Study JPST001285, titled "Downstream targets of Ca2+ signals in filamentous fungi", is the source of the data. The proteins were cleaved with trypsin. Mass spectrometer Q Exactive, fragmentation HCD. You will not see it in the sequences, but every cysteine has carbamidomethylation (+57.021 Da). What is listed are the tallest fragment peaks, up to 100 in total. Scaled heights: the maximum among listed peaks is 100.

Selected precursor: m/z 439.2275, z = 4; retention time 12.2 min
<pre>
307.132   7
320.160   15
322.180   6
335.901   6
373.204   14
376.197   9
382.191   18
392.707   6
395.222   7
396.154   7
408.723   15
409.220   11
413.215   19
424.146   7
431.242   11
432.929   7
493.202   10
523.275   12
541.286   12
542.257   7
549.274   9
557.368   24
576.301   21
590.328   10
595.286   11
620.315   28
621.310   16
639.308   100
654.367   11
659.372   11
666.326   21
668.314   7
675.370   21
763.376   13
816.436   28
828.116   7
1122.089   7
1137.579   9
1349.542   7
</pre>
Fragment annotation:
m/z 413.215: y3
m/z 542.257: y4
m/z 639.308: y5
m/z 320.160: y5(2+)
m/z 1137.579: y10
m/z 523.275: y14(3+)
m/z 409.220: b8(2+)
m/z 621.310: y5-H2O
m/z 396.154: internal-EHE
m/z 431.242: internal-PVPH
m/z 493.202: internal-PEHE
m/z 620.315: internal-PHISNA
Leading candidate: ADPVPHISNALPEHEK [good, 90%]
Modifications: none; Monoisotopic mass: 1752.8795 Da; Bond coverage: 6 of 15; Neutral mass: 1752.881 Da